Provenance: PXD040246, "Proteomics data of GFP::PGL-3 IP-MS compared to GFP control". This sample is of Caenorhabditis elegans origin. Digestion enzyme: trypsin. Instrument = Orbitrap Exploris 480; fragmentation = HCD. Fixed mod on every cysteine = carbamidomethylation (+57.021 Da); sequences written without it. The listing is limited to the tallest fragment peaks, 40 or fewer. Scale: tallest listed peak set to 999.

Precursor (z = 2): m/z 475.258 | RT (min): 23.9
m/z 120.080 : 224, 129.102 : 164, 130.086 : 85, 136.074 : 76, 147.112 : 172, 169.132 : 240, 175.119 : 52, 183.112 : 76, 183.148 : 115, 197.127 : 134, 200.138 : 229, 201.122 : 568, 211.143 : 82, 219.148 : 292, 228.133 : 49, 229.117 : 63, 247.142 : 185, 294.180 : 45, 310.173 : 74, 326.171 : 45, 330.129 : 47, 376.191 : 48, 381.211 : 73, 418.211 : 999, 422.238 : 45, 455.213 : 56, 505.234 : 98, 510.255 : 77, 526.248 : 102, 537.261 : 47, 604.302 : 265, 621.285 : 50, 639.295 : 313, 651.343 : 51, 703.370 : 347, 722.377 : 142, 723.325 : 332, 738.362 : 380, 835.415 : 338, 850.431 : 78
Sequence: VFVVESNR, 0.99
Chemical formula: C42H68N12O13; Monoisotopic mass: 948.5029 Da; Explained intensity: 23%; Bonds covered: 6 of 7; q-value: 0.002; Species: Caenorhabditis elegans; Residues the ladder does not order: S6-N7
Annotation:
- 120.080: F immonium
- 175.119: y1
- 219.148: a2
- 247.142: b2
- 376.191: y3
- 505.234: y4
- 604.302: y5
- 703.370: y6
- 850.431: y7